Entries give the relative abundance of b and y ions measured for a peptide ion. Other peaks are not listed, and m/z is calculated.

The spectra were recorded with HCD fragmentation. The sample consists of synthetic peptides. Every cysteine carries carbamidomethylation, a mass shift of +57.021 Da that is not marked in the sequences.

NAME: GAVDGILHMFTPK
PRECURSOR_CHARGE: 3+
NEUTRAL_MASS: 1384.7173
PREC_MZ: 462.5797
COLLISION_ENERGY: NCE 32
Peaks
- 129.066 42.0 b2
- 147.113 15.0 y1
- 228.134 9.0 b3
- 244.166 100.0 y2
- 343.161 2.0 b4
- 345.213 21.0 y3
- 380.694 40.0 y6²⁺
- 437.236 40.0 y7²⁺
- 492.282 15.0 y4
- 493.778 9.0 y8²⁺
- 522.289 61.0 y9²⁺
- 571.787 3.0 b11²⁺
- 579.802 97.0 y10²⁺
- 623.322 47.0 y5
- 629.337 27.0 y11²⁺
- 760.381 72.0 y6
- 873.465 50.0 y7
- 986.549 2.0 y8
- 1043.571 8.0 y9
- 1158.598 6.0 y10

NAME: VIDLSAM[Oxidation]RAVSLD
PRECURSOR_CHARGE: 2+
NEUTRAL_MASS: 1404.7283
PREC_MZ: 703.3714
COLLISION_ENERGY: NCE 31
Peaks
- 134.045 3.0 y1
- 213.160 60.0 b2
- 247.129 25.0 y2
- 328.187 100.0 b3
- 334.161 12.0 y3
- 433.229 2.0 y4
- 441.271 7.0 b4
- 451.742 11.0 b8²⁺
- 487.260 12.0 b9²⁺
- 504.266 1.0 y5
- 528.303 3.0 b5
- 536.795 2.0 b10²⁺
- 539.782 1.0 y10²⁺
- 580.311 5.0 b11²⁺
- 660.367 10.0 y6
- 807.403 13.0 y7
- 878.440 25.0 y8
- 902.476 16.0 b8
- 965.472 61.0 y9
- 973.514 18.0 b9
- 1072.582 44.0 b10
- 1078.556 23.0 y10
- 1159.614 22.0 b11
- 1193.583 70.0 y11
- 1306.667 4.0 y12

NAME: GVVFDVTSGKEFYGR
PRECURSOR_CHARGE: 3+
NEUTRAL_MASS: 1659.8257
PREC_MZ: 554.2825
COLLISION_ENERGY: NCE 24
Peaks
- 157.097 18.0 b2
- 256.166 11.0 b3
- 395.204 1.0 y3
- 472.235 3.0 y8²⁺
- 522.759 7.0 y9²⁺
- 572.293 10.0 y10²⁺
- 629.807 42.0 y11²⁺
- 671.315 2.0 y5
- 703.341 100.0 y12²⁺
- 743.864 1.0 b14²⁺
- 752.875 93.0 y13²⁺
- 856.431 1.0 y7
- 943.463 2.0 y8
- 1044.511 2.0 y9

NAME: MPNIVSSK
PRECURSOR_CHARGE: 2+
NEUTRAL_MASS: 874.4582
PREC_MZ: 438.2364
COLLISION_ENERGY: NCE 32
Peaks
- 147.113 11.0 y1
- 229.101 6.0 b2
- 234.145 12.0 y2
- 321.177 39.0 y3
- 343.143 7.0 b3
- 372.716 100.0 y7²⁺
- 420.245 37.0 y4
- 456.228 3.0 b4
- 533.329 25.0 y5
- 647.372 48.0 y6
- 744.425 67.0 y7

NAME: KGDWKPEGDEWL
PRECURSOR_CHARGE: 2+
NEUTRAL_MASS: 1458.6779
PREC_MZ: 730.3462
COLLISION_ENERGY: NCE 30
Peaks
- 132.102 10.0 y1
- 186.124 6.0 b2
- 301.151 100.0 b3
- 318.181 40.0 y2
- 447.224 2.0 y3
- 449.725 3.0 b8²⁺
- 487.230 25.0 b4
- 507.238 22.0 b9²⁺
- 571.759 35.0 b10²⁺
- 615.325 75.0 b5
- 619.272 2.0 y5
- 664.799 46.0 b11²⁺
- 712.378 3.0 b6
- 841.420 9.0 b7
- 845.368 37.0 y7
- 898.442 4.0 b8
- 973.463 5.0 y8
- 1013.469 12.0 b9
- 1142.511 43.0 b10
- 1159.542 9.0 y9
- 1274.569 2.0 y10
- 1328.591 3.0 b11
- 1331.590 5.0 y11

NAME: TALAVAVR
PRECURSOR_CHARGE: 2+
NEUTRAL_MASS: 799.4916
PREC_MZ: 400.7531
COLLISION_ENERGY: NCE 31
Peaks
- 173.092 56.0 b2
- 175.119 17.0 y1
- 274.187 3.0 y2
- 286.176 12.0 b3
- 345.224 19.0 y3
- 357.213 3.0 b4
- 444.293 52.0 y4
- 515.330 100.0 y5
- 628.414 94.0 y6
- 699.451 11.0 y7

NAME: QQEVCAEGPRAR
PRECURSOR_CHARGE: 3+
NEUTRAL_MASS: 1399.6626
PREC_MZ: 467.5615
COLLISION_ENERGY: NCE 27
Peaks
- 175.119 2.0 y1
- 257.124 2.0 b2
- 278.669 17.0 y5²⁺
- 343.191 5.0 y6²⁺
- 378.709 24.0 y7²⁺
- 458.725 100.0 y8²⁺
- 508.259 42.0 y9²⁺
- 556.331 2.0 y5
- 572.780 65.0 y10²⁺
- 636.809 7.0 y11²⁺

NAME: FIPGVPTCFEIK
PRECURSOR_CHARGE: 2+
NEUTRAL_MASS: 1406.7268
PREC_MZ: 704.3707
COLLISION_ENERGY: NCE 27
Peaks
- 147.113 1.0 y1
- 260.197 2.0 y2
- 261.160 5.0 b2
- 447.723 5.0 y7²⁺
- 497.257 3.0 y8²⁺
- 514.302 3.0 b5
- 574.294 100.0 y10²⁺
- 797.386 2.0 y6
- 894.439 59.0 y7
- 993.507 3.0 y8
- 1050.529 5.0 y9
- 1147.582 26.0 y10

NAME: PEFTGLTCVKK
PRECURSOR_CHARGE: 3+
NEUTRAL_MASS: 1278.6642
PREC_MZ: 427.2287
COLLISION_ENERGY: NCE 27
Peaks
- 147.113 18.0 y1
- 227.103 43.0 b2
- 267.657 12.0 y4²⁺
- 275.208 21.0 y2
- 318.181 44.0 y5²⁺
- 374.171 24.0 b3
- 374.276 22.0 y3
- 374.723 6.0 y6²⁺
- 403.234 10.0 y7²⁺
- 453.758 24.0 y8²⁺
- 475.219 7.0 b4
- 527.292 37.0 y9²⁺
- 532.240 58.0 b5
- 534.307 68.0 y4
- 567.287 3.0 b10²⁺
- 591.813 22.0 y10²⁺
- 635.354 100.0 y5
- 645.324 26.0 b6
- 746.372 3.0 b7
- 748.439 7.0 y6
- 805.460 32.0 y7
- 906.508 18.0 y8

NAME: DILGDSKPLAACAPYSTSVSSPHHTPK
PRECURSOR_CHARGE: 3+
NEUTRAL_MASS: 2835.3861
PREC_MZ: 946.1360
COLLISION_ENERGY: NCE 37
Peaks
- 147.113 12.5 y1
- 229.118 100.0 b2
- 244.166 37.5 y2
- 342.202 18.8 b3
- 345.213 21.9 y3
- 399.224 7.8 b4
- 482.272 17.2 y4
- 514.251 12.5 b5
- 541.298 3.1 b11²⁺
- 601.283 12.5 b6
- 619.331 9.4 y5
- 705.358 3.1 b14²⁺
- 716.384 43.8 y6
- 729.378 7.8 b7
- 762.876 6.2 y14²⁺
- 803.416 12.5 y7
- 890.448 40.6 y8
- 939.515 4.7 b9
- 989.516 15.6 y9
- 1010.552 9.4 b10
- 1054.515 3.1 y20²⁺
- 1076.548 23.4 y10
- 1081.589 15.6 b11
- 1177.596 15.6 y11
- 1241.620 4.7 b12
- 1246.597 10.9 b24²⁺
- 1264.628 20.3 y12
- 1312.657 15.6 b13
- 1427.691 9.4 y13
- 1524.744 28.1 y14
- 1595.781 3.1 y15